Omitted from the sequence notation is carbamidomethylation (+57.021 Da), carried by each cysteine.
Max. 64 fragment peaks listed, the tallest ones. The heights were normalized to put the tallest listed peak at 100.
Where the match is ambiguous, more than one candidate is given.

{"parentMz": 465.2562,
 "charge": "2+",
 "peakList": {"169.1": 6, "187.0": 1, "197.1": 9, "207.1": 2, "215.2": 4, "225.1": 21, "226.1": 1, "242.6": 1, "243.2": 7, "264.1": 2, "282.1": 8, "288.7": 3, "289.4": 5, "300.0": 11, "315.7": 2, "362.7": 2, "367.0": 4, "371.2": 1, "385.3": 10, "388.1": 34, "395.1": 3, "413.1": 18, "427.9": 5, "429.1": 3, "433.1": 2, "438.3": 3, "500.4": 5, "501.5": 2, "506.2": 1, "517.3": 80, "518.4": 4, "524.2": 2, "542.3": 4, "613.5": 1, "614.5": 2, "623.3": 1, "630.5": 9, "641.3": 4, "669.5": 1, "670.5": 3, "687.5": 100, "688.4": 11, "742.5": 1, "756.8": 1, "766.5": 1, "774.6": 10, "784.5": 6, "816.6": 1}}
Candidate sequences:
* [+42.0106]-LSGIEVNR (confidence 85%)
Mods: acetylation on the N-terminus; Molecular formula: C39H68N12O14; Precursor error: +0.1 ppm; Share of listed intensity explained: 84%; Bond coverage: 6 of 7; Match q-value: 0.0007; Protein's organism: Bacillus subtilis; Observed mass: 928.498 Da
Fragment matches: 289.4 is y(2)+, 517.3 is y(4)+, 630.5 is y(5)+, 687.5 is y(6)+, 774.6 is y(7)+, 243.2 is b(2)+, 300.0 is b(3)+, 413.1 is b(4)+, 542.3 is b(5)+, 641.3 is b(6)+, 500.4 is y(4)-NH3+, 670.5 is y(6)-NH3+, 225.1 is b(2)-H2O+, 282.1 is b(3)-H2O+, 524.2 is b(5)-H2O+, 215.2 is a(2)+, 385.3 is a(4)+, 388.1 is y(7)++ or y(3)+, 501.5 is y(4)-NH3+ iso1, 518.4 is y(4)+ iso1, 688.4 is y(6)+ iso1

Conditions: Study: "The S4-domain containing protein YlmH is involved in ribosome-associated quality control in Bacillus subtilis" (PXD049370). The sample under study is from Bacillus subtilis subsp. subtilis str. 168. Conditions of this sample: strain: 168; material: cells; medium: LB; extract: anti-FLAG affinity pull-down, in-gel tryptic digest. Enzyme: trypsin. Recorded on Q Exactive Plus. Low-resolution MS/MS; allow 0.5 m/z on fragment masses.